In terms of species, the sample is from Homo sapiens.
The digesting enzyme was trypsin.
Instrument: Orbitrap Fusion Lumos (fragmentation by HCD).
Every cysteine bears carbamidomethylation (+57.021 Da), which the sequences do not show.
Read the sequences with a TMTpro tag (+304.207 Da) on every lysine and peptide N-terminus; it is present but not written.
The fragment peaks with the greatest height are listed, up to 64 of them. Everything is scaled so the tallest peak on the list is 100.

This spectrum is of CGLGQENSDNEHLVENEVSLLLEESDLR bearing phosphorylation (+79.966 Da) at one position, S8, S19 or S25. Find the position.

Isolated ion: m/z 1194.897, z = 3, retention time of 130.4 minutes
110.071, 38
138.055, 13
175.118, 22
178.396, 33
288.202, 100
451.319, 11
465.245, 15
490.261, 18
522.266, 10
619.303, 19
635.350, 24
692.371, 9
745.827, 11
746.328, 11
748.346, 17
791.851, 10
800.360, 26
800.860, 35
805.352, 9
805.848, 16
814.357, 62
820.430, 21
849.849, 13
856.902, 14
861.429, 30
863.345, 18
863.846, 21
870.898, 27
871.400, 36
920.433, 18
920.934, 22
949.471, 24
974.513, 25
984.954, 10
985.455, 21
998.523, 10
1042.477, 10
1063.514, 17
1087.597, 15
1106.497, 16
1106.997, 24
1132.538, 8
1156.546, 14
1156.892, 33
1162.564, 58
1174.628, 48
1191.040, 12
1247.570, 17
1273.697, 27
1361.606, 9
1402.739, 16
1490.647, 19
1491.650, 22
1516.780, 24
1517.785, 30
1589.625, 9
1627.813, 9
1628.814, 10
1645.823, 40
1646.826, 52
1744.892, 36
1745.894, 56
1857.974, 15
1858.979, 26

Site = S8; peptide = CGLGQENS[Phospho]DNEHLVENEVSLLLEESDLR. A modification at S8 accounts for y10 at 1174.628, y14 at 1645.823 and y15 at 1744.892, whereas one at S19 does not. S8 accounts for y10 at 1174.628, y14 at 1645.823 and y15 at 1744.892, which S25 cannot do.

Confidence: firm
Annotation:
| m/z | ion |
|---|---|
| 175.118 | y1 |
| 288.202 | y2 |
| 490.261 | y4 |
| 619.303 | y5 |
| 748.346 | y6 |
| 861.429 | y7 |
| 974.513 | y8 |
| 1087.597 | y9 |
| 1174.628 | y10 |
| 1273.697 | y11 |
| 1402.739 | y12 |
| 1516.780 | y13 |
| 1645.823 | y14 |
| 1744.892 | y15 |
| 1857.974 | y16 |
| 465.245 | b1 |
| 522.266 | b2 |
| 635.350 | b3 |
| 692.371 | b4 |
| 820.430 | b5 |
| 949.471 | b6 |
| 1063.514 | b7 |
| 863.345 | b12²⁺ |
| 1361.606 | b21²⁺ |
| 1627.813 | y14-H2O |
| 1132.538 | b8-H3PO4 |
| 1247.570 | b9-H3PO4 |
| 1490.647 | b11-H3PO4 |
| 814.357 | b12-H3PO4²⁺ |
| 870.898 | b13-H3PO4²⁺ |
| 920.433 | b14-H3PO4²⁺ |
| 984.954 | b15-H3PO4²⁺ |
| 1106.497 | b17-H3PO4²⁺ |
| 110.071 | immonium H |
| 863.846 | b12²⁺ 13C |
| 871.400 | b13-H3PO4²⁺ 13C |
| 920.934 | b14-H3PO4²⁺ 13C |
| 985.455 | b15-H3PO4²⁺ 13C |
| 1106.997 | b17-H3PO4²⁺ 13C |
| 1491.650 | b11-H3PO4 13C |
| 1517.785 | y13 13C |
| 1628.814 | y14-H2O 13C |
| 1646.826 | y14 13C |
| 1745.894 | y15 13C |
| 1858.979 | y16 13C |